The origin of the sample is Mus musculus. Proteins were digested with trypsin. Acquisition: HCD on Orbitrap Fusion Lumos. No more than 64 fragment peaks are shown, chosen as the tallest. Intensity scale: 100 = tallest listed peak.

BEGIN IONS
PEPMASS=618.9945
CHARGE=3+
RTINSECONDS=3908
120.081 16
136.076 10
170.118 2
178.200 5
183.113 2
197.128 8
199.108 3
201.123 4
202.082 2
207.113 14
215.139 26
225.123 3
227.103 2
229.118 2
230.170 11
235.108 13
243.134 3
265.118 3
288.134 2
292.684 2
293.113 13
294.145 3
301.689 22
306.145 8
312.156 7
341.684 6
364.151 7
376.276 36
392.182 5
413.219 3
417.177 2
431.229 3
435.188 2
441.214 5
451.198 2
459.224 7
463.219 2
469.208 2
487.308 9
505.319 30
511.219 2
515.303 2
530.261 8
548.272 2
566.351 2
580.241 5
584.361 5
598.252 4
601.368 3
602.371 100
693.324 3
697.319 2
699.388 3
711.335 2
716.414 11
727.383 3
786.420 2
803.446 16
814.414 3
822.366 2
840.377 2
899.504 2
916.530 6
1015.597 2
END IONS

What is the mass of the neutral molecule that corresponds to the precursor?
The expression (m/z − 1.00728) × 3 evaluates to 1853.962 Da.

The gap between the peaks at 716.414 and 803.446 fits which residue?
A gap of 87.032 fits serine (S), residue mass 87.032.

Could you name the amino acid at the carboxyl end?
Lysine, written K.

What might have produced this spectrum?
* EISFAYEVLSNPEK[+229.1629] (high, 99%)

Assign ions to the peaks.
120.08 = imm(F), 136.08 = imm(Y), 183.11 = internal-IS-18, 199.11 = internal-PE-28, 201.12 = internal-IS, 202.08 = internal-SN, 207.11 = internal-SF-28, 215.14 = a2, 225.12 = b2-18, 227.10 = internal-PE, 229.12 = internal-EV, 230.17 = cleaved tag, 235.11 = internal-SF, 243.13 = b2, 265.12 = internal-YE-28, 288.13 = internal-SFA-18, 292.68 = y3-18^2+, 293.11 = internal-YE, 301.69 = y3^2+, 306.15 = internal-SFA, 312.16 = b3-18, 364.15 = internal-AYE, 376.28 = y1, 392.18 = internal-YEV, 459.22 = b4-18, 463.22 = internal-AYEV, 469.21 = internal-SFAY, 487.31 = y2-18, 505.32 = y2, 511.22 = internal-FAYE, 530.26 = b5-18, 548.27 = b5, 584.36 = y3-18, 602.37 = y3, 693.32 = b6-18, 699.39 = y4-17, 711.34 = b6, 716.41 = y4, 786.42 = y5-17, 803.45 = y5, 822.37 = b7-18, 840.38 = b7, 899.50 = y6-17, 916.53 = y6, 1015.60 = y7

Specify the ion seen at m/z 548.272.
m/z 548.272: b5, the first 5 residues (EISFA), charge 1+.

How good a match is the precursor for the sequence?
Since the calculated m/z is 618.9944, the error works out to +0.2 ppm.